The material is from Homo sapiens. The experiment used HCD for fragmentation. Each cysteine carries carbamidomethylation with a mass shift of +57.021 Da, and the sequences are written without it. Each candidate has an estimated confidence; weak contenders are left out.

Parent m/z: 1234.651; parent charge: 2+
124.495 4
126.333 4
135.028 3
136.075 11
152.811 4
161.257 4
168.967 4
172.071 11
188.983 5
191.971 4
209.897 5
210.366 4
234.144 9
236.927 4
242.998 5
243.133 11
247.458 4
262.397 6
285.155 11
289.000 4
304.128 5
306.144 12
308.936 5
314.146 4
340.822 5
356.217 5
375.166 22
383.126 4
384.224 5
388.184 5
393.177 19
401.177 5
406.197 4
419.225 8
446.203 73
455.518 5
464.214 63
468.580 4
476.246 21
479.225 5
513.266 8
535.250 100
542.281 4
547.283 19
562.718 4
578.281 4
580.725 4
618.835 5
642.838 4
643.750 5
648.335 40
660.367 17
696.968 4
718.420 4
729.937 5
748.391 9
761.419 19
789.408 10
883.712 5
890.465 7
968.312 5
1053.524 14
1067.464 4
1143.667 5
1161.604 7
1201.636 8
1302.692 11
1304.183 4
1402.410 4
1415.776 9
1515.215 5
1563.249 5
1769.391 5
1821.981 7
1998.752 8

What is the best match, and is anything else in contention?
* [Carbamyl]-VYSAAILEYLTAEVLELAGNASK | 99%

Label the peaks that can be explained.
y2 234.144, y4 419.225, y5 476.246, y6 547.283, y7 660.367, y8 789.408, y12 1201.636, y13 1302.692, y14 1415.776, b2 306.144, b3 393.177, b4 464.214, b5 535.250, b6 648.335, b7 761.419, b8 890.465, b9 1053.524, y13-H2O²⁺ 642.838, b3-H2O 375.166, b4-H2O 446.203, int. GN 172.071, int. LE 243.133, int. AGNA 314.146, int. ILE 356.217, int. LEY-H2O 388.184, int. LEY 406.197, immonium Y 136.075

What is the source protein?
Histone H2A.Z (H2AZ1, P0C0S5), residues 53 to 75 (shared; other genes: 1).